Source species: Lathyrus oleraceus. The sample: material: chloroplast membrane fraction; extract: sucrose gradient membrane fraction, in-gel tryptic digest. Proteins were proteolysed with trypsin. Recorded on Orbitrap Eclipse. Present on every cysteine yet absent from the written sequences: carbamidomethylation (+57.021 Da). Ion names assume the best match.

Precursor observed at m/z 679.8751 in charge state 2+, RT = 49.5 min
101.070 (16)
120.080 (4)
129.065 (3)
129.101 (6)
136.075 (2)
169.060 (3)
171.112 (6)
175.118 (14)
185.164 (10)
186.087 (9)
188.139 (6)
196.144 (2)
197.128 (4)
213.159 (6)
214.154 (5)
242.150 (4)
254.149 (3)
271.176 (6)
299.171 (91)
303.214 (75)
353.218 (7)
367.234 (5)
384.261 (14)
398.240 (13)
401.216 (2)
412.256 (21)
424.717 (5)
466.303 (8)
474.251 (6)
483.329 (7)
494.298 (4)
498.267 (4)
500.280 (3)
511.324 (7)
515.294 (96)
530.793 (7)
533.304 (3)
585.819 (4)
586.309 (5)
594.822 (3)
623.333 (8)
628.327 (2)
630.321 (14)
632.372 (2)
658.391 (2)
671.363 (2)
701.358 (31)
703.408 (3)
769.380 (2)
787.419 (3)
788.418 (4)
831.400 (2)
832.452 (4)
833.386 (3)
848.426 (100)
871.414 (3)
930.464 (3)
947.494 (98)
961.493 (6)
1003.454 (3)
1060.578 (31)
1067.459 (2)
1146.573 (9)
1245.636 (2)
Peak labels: y1 (175.118); y2 (303.214); y4 (515.294); y5 (630.321); y6 (701.358); y7 (848.426); y7^2 (424.717); y8 (947.494); y8^2 (474.251); y9 (1060.578); y9^2 (530.793); y10^2 (594.822); y11^2 (623.333); b2 (171.112); b3 (299.171); b4 (412.256); b5 (511.324); b6 (658.391); y3-NH3 (401.216); y4-NH3 (498.267); y7-NH3 (831.400); y8-NH3 (930.464); y10-H2O^2 (585.819); y10-NH3^2 (586.309); b5-NH3 (494.298); a3 (271.176); a4 (384.261); a5 (483.329); precursor-NH3^2 (671.363); IV-CO internal (185.164); GQ internal (186.087); IV internal (213.159); QI-CO internal (214.154); QI internal (242.150); GQIV internal (398.240); imm. Q (101.070); imm. F (120.080)
What it could be:
1) LGQIVFADPDKR (0.99)
Calculated monoisotopic mass: 1357.7354 Da; Protein: HMA domain-containing protein (KIW84_031001, A0A9D5AWY6); Protein positions: 69-80; Order not fixed by the main ion series: P9-D10